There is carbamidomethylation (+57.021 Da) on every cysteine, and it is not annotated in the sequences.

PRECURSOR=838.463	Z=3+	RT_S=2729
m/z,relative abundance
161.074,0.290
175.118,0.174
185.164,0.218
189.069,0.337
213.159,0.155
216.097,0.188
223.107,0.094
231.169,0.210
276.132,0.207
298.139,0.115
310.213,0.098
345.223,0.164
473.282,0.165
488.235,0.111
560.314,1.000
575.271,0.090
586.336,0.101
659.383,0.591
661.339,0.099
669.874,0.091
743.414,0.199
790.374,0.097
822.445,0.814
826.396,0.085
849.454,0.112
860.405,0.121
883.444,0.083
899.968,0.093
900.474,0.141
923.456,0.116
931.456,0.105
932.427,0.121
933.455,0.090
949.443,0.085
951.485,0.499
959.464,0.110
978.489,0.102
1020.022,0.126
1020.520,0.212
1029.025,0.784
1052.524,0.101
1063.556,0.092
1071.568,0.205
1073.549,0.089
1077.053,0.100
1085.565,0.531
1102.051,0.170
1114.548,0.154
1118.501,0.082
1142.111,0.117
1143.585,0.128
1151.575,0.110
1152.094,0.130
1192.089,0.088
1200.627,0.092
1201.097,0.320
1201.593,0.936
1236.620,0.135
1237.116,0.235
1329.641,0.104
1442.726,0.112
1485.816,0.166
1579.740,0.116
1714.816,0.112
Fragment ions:
* 231.169 = y2 +VL
* 1200.627 = y21++
* 669.874 = b11++
* 1485.816 = b12 +F
* 743.414 = b12++
* 849.454 = b14++ +PD
* 899.968 = b15++ +T
* 1029.025 = b18++ +NSG
* 1085.565 = b19++ +I
* 1142.111 = b20++ +I
* 213.159 = y2-H2O
* 310.213 = b3-H2O
* 1020.022 = b18-H2O++
* 1020.520 = b18-NH3++
* 1077.053 = b19-NH3++
* 900.474 = b15++ isotope
Top hit: ITIKPQTDRWVFPDTNSGIIVL (90%)
Formula: C116H185N29O33
Theoretical neutral mass: 2512.3690 Da
Explained intensity: 25%
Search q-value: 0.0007
Precursor neutral mass: 2512.367 Da
Specificity: one end was not made by the enzyme
Order not fixed by the main ion series: T2-V11, P13-D14, N16-G18, V21-L22

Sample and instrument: Sample from Nicotiana benthamiana. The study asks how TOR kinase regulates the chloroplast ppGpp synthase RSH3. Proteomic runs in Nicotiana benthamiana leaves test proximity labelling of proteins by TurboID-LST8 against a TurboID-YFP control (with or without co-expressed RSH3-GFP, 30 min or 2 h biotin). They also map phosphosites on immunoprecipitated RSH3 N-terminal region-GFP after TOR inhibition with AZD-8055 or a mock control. Protease for the digest: trypsin. Fragment spectra were generated by HCD and measured on Q Exactive.